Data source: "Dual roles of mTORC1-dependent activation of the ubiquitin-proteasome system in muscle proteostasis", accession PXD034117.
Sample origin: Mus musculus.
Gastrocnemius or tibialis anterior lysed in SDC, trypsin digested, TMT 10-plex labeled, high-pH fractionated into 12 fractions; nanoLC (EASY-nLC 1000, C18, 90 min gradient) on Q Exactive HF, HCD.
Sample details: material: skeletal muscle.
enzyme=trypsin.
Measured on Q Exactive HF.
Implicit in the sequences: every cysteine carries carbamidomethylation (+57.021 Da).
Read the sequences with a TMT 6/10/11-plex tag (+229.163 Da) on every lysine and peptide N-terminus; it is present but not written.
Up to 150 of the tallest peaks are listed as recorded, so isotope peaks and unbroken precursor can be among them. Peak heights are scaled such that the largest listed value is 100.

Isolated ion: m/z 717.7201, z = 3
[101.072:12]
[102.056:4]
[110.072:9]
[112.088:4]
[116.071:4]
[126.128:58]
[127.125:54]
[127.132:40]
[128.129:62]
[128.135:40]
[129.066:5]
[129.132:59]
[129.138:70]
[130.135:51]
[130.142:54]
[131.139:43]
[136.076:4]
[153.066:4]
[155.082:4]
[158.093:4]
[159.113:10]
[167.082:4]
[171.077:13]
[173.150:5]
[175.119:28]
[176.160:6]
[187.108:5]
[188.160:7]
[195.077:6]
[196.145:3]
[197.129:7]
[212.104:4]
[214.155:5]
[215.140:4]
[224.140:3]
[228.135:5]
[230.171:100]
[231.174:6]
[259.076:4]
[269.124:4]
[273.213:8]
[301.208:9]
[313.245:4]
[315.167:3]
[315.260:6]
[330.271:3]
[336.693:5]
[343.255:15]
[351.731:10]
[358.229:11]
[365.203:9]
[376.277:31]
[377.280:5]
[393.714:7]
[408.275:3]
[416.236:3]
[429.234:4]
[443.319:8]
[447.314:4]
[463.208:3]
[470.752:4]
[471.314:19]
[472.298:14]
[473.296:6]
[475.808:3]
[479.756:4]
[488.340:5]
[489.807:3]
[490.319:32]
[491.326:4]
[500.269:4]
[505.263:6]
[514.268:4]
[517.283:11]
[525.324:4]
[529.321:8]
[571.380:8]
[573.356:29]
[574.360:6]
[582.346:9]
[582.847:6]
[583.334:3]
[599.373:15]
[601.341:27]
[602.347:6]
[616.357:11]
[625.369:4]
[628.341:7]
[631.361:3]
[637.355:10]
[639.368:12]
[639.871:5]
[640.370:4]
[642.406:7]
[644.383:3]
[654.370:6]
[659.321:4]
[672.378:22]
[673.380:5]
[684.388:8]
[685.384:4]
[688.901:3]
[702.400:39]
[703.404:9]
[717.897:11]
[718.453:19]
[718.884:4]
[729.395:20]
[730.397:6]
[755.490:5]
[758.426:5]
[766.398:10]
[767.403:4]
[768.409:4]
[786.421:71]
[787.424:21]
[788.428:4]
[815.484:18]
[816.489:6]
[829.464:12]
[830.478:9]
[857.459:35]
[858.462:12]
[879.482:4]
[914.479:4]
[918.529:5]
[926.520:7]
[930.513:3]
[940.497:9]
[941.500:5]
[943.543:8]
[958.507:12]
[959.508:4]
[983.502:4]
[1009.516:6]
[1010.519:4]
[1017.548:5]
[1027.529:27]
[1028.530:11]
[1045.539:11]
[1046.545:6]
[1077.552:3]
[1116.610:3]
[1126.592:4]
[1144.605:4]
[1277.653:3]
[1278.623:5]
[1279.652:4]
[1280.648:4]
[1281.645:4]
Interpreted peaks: y1 at 376.277; y2 at 490.319; y3 at 637.355; y4 at 766.398; y5 at 879.482; b1 at 343.255; b2 at 472.298; b3 at 601.341; b4 at 672.378; b5 at 729.395; b6 at 786.421; b7 at 857.459; b8 at 958.507; b9 at 1045.539; b10 at 1144.605; y2-NH3 at 473.296; y3-CH4SO at 573.356; y4-CH4SO at 702.400; y5-CH4SO at 815.484; y6-CH4SO at 943.543; y9-NH3 at 1277.653; b3-H2O at 583.334; b4-H2O at 654.370; b6-H2O at 768.409; b8-H2O at 940.497; b9-H2O at 1027.529; b10-H2O at 1126.592; a1 at 315.260; a4 at 644.383; a6 at 758.426; a7 at 829.464; a8 at 930.513; a9 at 1017.548; a10 at 1116.610; int. SVQ at 315.167; imm(Q) at 101.072; imm(E) at 102.056; intact tag at 230.171; tag reporter at 126.128; tag reporter at 127.125; tag reporter at 127.132; tag reporter at 128.129; tag reporter at 128.135; tag reporter at 129.132; tag reporter at 129.138; tag reporter at 130.135; tag reporter at 130.142; tag reporter at 131.139; intact tag isotope at 231.174; y1 isotope at 377.280; y2 isotope at 491.326; y3-CH4SO isotope at 574.360; b3 isotope at 602.347; b4 isotope at 673.380; y4-CH4SO isotope at 703.404; b5 isotope at 730.397; y4 isotope at 767.403; b6 isotope at 787.424; b6 2nd isotope at 788.428; y5-CH4SO isotope at 816.489; b7 isotope at 858.462; b8-H2O isotope at 941.500; b8 isotope at 959.508; b9-H2O isotope at 1028.530; b9 isotope at 1046.545
Proposed peptides:
  LEEAGGATSVQIEM[+15.9949]NK (prob. 99%)
PTMs: oxidation on M14
Explained intensity: 70%
Measured neutral mass: 2150.138 Da